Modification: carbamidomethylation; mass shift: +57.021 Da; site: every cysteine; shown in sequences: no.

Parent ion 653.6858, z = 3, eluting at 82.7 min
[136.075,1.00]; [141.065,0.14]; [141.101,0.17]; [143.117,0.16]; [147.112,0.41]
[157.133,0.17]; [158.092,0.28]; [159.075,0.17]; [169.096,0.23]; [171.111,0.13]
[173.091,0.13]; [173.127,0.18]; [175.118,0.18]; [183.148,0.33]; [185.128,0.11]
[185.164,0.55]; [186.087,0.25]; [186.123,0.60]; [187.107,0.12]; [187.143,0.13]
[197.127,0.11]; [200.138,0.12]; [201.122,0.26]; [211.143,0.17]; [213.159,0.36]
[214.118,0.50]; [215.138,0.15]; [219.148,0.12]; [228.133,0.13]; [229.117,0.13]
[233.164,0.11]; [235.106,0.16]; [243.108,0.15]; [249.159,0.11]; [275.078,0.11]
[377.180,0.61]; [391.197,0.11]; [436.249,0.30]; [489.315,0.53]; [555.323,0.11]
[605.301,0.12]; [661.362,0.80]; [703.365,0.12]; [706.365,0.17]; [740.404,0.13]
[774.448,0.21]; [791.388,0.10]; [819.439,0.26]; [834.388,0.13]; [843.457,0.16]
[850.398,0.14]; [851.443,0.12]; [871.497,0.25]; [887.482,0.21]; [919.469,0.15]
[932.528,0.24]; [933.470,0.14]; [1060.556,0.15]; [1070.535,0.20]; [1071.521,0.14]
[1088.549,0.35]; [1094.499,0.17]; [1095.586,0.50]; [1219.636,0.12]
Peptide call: NAGILRDFGGSPIGN(deam)SRVK, 0.98
PTMs: deamidation on N15 | Mass error: +1.1 ppm | Explained intensity: 30% | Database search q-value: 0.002 | Observed mass: 1958.036 Da | Order taken from the database: N1-A2, I4-D7, G9-S11, G14-N15, S16-V18
Interpreted peaks: 147.112 [y1]; 158.092 [a2]; 186.087 [b2]; 243.108 [b3]; 436.249 [y8^2]; 489.315 [y4]; 661.362 [y6]; 740.404 [b7]; 774.448 [y7]; 871.497 [y8]; 887.482 [b8]; 1060.556 [a11]; 1070.535 [b11-H2O]; 1071.521 [b11-NH3]; 1088.549 [b11]; 1219.636 [y12]

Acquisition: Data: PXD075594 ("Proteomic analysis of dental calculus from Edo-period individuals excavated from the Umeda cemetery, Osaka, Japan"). Digested with trypsin. Which instrument and fragmentation? Q Exactive Plus and HCD.